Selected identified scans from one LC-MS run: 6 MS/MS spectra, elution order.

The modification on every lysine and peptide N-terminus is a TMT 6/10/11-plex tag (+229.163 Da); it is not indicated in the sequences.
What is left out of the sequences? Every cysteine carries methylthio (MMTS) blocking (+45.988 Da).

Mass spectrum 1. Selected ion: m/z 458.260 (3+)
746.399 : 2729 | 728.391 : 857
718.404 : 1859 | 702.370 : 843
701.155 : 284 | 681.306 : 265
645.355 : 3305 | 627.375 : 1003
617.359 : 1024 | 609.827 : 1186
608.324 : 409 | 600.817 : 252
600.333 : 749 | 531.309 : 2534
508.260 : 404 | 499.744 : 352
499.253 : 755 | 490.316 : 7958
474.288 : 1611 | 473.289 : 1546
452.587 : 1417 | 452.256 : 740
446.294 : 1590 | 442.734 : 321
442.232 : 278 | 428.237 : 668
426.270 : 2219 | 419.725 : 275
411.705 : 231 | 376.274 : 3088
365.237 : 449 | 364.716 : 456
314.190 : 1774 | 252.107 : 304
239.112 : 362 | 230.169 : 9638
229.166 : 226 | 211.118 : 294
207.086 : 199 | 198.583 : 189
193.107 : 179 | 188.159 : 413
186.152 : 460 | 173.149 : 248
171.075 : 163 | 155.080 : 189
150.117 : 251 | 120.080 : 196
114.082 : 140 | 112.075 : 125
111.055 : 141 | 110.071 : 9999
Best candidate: PFGNTHNK
P(correct): 99%
Theoretical neutral mass: 1371.7665 Da
Assignments: {"110.071": "imm(H)", "120.080": "imm(F)", "211.118": "int. TH-CO", "230.169": "whole tag", "239.112": "int. TH", "252.107": "int. HN", "314.190": "y3^2", "364.716": "y4^2", "376.274": "y1", "442.232": "b6^2", "446.294": "a2", "452.256": "precursor-H2O^3", "452.587": "precursor-NH3^3", "473.289": "y2-NH3", "474.288": "b2", "490.316": "y2", "499.253": "b7^2", "531.309": "b3", "617.359": "a4", "627.375": "y3", "645.355": "b4", "718.404": "a5", "728.391": "b5-H2O", "746.399": "b5"}

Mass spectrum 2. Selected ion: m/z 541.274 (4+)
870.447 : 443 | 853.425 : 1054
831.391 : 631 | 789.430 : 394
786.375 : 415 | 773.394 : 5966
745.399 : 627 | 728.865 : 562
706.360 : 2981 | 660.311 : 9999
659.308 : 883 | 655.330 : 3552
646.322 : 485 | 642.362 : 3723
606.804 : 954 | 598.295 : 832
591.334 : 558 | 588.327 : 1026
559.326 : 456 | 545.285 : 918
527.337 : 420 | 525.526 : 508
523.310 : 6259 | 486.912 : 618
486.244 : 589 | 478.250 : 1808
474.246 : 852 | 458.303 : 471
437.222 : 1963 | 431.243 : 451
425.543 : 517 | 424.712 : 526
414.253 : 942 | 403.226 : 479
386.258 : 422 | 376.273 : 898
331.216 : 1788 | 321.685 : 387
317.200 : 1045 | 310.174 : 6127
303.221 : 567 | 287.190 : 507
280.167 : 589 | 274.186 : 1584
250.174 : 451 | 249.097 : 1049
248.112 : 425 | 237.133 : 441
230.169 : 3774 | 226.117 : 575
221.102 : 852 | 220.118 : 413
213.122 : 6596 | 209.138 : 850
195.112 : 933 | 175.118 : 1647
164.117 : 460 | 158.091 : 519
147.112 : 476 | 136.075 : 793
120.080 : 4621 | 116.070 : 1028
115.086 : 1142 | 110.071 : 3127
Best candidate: TM[Oxidation]LDFPQHVSSDREVR
P(correct): 99%
Theoretical neutral mass: 2161.0789 Da
Assignments: {"110.071": "imm(H)", "120.080": "imm(F)", "158.091": "y1-NH3", "175.118": "y1", "230.169": "whole tag", "274.186": "y2", "280.167": "y4^2", "303.221": "a1", "331.216": "b1", "403.226": "y3", "414.253": "b2-CH4SO", "424.712": "y7^2", "437.222": "y11^3", "474.246": "y8^2", "478.250": "b2", "486.244": "y12^3", "527.337": "b3-CH4SO", "559.326": "y4", "591.334": "b3", "598.295": "y10-NH3^2", "606.804": "y10^2", "642.362": "b4-CH4SO", "646.322": "y11-H2O^2", "655.330": "y11^2", "706.360": "b4", "728.865": "y12^2", "786.375": "y13^2", "789.430": "b5-CH4SO", "831.391": "y7-NH3", "853.425": "b5"}
Likely co-fragmented peptide: SNNDIPPP (2+), giving y1 116.070, y2 213.122, y3 310.174, b2 431.243, b3 545.285, b4 660.311, b5 773.394, b6 870.447

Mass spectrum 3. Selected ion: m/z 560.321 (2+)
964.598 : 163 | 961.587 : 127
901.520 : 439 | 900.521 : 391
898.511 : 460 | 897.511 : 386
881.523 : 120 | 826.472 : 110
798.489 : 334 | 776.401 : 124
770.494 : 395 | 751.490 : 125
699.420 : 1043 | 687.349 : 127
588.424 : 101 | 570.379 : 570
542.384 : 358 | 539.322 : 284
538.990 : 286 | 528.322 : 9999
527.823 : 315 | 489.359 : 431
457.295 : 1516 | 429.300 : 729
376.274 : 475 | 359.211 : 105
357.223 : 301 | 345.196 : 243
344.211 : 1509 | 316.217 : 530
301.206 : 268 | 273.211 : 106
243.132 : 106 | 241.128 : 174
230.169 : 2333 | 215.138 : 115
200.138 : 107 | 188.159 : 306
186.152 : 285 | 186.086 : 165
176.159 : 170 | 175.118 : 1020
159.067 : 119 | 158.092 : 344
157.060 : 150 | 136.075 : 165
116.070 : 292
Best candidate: NLIEVM[Oxidation]R
P(correct): 99%
Theoretical neutral mass: 1118.6321 Da
Assignments: {"158.092": "y1-NH3", "175.118": "y1", "230.169": "whole tag", "316.217": "a1", "344.211": "b1", "357.223": "y3-CH4SO", "429.300": "a2", "457.295": "b2", "528.322": "precursor-CH4SO^2", "542.384": "a3", "570.379": "b3", "699.420": "b4", "770.494": "a5", "798.489": "b5", "881.523": "b6-CH4SO"}

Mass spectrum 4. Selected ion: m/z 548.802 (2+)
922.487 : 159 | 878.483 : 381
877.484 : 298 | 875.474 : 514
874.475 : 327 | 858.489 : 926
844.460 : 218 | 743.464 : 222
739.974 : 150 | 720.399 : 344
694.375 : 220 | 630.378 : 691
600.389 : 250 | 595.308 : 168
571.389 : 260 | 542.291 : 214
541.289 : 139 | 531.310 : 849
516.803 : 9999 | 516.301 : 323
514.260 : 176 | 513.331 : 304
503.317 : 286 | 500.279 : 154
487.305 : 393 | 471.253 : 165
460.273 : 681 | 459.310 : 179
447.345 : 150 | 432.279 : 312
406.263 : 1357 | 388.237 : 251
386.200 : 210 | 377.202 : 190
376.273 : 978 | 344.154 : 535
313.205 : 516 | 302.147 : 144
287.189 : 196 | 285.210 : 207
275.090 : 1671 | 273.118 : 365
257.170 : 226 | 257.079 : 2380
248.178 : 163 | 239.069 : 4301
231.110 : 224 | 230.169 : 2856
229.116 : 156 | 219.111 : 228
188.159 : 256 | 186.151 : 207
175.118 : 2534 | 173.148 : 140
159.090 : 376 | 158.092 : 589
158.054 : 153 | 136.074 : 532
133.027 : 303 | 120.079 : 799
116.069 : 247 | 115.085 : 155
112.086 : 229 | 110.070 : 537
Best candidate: M[Oxidation]FAVLDR
P(correct): 90%
Theoretical neutral mass: 1095.5950 Da
Assignments: {"112.086": "imm(R-NH3)", "120.079": "imm(F)", "158.092": "y1-NH3", "175.118": "y1", "230.169": "whole tag", "273.118": "y2-NH3", "377.202": "b1", "386.200": "y3-NH3", "460.273": "b2-CH4SO", "516.803": "precursor-CH4SO^2", "531.310": "b3-CH4SO", "595.308": "b3", "630.378": "b4-CH4SO", "694.375": "b4", "720.399": "y6", "743.464": "b5-CH4SO", "858.489": "b6-CH4SO", "922.487": "b6"}

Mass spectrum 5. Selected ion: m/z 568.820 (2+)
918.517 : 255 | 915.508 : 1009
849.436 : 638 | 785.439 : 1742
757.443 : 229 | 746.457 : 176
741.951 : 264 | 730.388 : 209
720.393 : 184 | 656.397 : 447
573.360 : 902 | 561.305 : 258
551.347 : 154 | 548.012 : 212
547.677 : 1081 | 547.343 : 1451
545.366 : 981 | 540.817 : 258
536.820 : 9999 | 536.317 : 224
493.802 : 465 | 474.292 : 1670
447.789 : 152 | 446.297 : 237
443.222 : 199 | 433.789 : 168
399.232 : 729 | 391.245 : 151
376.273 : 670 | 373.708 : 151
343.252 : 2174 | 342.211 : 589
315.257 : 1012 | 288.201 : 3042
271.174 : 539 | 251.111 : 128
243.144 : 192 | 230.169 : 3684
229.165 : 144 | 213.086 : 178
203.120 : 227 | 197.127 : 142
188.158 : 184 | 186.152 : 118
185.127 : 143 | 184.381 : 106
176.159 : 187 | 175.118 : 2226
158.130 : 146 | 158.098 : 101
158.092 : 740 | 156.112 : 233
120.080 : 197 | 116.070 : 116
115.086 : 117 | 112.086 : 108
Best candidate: LMVM[Oxidation]EIR
P(correct): 99%
Theoretical neutral mass: 1135.6296 Da
Assignments: {"112.086": "imm(R-NH3)", "158.092": "y1-NH3", "175.118": "y1", "230.169": "whole tag", "271.174": "y2-NH3", "288.201": "y2", "315.257": "a1", "343.252": "b1", "399.232": "y3-H2O", "446.297": "a2", "474.292": "b2", "536.820": "precursor-CH4SO^2", "545.366": "a3", "573.360": "b3", "656.397": "b4-CH4SO", "720.393": "b4", "730.388": "y6-CH4SO", "785.439": "b5-CH4SO", "849.436": "b5"}

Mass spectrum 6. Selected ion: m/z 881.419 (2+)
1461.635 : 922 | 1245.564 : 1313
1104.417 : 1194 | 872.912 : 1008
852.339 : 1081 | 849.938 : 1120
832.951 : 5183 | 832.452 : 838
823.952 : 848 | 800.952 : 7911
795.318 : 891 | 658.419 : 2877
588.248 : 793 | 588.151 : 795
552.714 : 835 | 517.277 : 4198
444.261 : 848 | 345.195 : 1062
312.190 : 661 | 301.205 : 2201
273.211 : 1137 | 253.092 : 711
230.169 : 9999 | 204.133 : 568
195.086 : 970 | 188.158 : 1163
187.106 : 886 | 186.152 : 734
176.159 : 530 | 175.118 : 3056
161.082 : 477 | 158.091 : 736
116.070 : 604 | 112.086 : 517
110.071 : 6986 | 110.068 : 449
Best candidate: ATDCEGHDVASLLR
P(correct): 90%
Theoretical neutral mass: 1760.8388 Da
Assignments: {"110.071": "imm(H)", "112.086": "imm(R-NH3)", "158.091": "y1-NH3", "175.118": "y1", "195.086": "int. GH", "230.169": "whole tag", "253.092": "int. HD", "273.211": "a1", "301.205": "b1", "517.277": "b3", "552.714": "b8^2", "658.419": "y6", "795.318": "b5", "852.339": "b6", "872.912": "precursor-NH3^2", "1104.417": "b8", "1245.564": "y11", "1461.635": "y13"}

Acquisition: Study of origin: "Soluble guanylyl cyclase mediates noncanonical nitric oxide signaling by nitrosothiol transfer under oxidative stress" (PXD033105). The study's record names Mus musculus and Rattus norvegicus. Proteins were proteolysed with trypsin. These spectra were measured on Q Exactive HF.